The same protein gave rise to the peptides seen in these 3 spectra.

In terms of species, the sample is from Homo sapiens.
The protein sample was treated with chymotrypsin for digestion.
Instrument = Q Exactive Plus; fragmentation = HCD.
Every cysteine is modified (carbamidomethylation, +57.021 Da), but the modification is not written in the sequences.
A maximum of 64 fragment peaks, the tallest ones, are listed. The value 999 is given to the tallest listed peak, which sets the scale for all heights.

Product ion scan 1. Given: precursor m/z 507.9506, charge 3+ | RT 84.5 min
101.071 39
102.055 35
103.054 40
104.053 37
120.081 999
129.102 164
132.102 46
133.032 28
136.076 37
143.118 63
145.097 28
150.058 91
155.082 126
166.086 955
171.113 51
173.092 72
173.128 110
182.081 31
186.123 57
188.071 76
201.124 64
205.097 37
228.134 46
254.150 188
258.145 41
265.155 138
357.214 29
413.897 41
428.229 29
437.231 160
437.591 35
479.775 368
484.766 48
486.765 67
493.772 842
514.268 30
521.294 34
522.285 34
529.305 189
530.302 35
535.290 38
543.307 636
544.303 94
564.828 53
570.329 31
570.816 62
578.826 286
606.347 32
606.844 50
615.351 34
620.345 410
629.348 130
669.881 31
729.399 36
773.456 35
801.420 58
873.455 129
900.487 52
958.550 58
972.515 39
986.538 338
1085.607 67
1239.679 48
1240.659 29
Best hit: GKGGRSSVSGIVATVF, confident
Identified fragments:
imm(F): 120.081
int GI-CO: 143.118
int AT-CO: 145.097
int AT-H2O: 155.082
y1: 166.086
int GI: 171.113
int AT: 173.092
int TV-CO: 173.128
b2: 186.123
int TV: 201.124
int SGI: 258.145
y2: 265.155
int VSGI: 357.214
b10-H2O²⁺: 428.229
b10²⁺: 437.231
b11-H2O²⁺: 484.766
b11²⁺: 493.772
b13²⁺: 578.826
b14-H2O²⁺: 620.345
b14²⁺: 629.348
b15-H2O²⁺: 669.881
b8: 729.399
b10: 873.455
a11: 958.550
b11: 986.538
b12: 1085.607
b14-H2O: 1239.679
b14-NH3: 1240.659

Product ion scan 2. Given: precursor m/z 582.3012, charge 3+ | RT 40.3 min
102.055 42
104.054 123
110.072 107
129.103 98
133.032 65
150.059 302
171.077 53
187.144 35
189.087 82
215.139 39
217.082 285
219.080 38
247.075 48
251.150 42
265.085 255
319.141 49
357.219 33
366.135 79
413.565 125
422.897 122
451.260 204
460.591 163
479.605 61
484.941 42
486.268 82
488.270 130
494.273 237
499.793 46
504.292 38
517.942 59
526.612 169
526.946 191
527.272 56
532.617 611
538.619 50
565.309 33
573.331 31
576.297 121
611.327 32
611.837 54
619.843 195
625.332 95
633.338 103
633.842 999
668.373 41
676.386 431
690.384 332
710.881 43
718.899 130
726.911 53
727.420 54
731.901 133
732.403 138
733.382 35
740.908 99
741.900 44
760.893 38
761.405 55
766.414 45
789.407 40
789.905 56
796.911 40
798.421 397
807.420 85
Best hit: ITRDKVERMHITDM, confident
Identified fragments:
imm(E): 102.055
imm(M): 104.054
imm(H): 110.072
y1: 150.059
a2: 187.144
int TD-CO: 189.087
b2: 215.139
int TD: 217.082
y2-H2O: 247.075
int HI: 251.150
y2: 265.085
b6²⁺: 357.219
y3: 366.135
b4: 486.268
b8²⁺: 499.793
b9²⁺: 565.309
precursor-H2O³⁺: 576.297
b10-NH3²⁺: 625.332
b10²⁺: 633.842
b11²⁺: 690.384
b12-H2O²⁺: 731.901
b12-H2O²⁺ iso1: 732.403
b12²⁺: 740.908
b13-NH3²⁺: 789.905
b13²⁺: 798.421

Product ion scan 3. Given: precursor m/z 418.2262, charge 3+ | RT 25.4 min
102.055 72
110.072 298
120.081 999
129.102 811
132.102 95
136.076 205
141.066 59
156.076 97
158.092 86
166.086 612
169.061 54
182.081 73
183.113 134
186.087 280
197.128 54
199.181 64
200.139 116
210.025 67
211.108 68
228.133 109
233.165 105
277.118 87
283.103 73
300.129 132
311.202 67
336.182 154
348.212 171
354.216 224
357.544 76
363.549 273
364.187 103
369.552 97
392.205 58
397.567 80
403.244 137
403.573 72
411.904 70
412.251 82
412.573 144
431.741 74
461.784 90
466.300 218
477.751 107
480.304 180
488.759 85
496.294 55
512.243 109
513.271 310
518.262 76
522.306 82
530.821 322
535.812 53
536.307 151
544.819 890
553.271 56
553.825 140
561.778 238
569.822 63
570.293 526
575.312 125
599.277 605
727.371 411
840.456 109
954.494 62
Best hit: LNANIKSSSRY, confident
Identified fragments:
imm(Y): 136.076
y1: 182.081
a2: 200.139
b2-NH3: 211.108
b2: 228.133
int NAN: 300.129
y6²⁺: 364.187
y8²⁺: 477.751
y4: 512.243
y9²⁺: 513.271
y10-NH3²⁺: 561.778
y10²⁺: 570.293
y5: 599.277
y6: 727.371
y7: 840.456
y8: 954.494

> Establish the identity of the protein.
NADH dehydrogenase [ubiquinone] 1 alpha subcomplex subunit 9, mitochondrial (NDUFA9, Q16795).

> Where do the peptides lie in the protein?
GKGGRSSVSGIVATVF (44-59), LNANIKSSSRY (170-180), ITRDKVERMHITDM (314-327).

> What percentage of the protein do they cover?
41 of 377 residues (11%).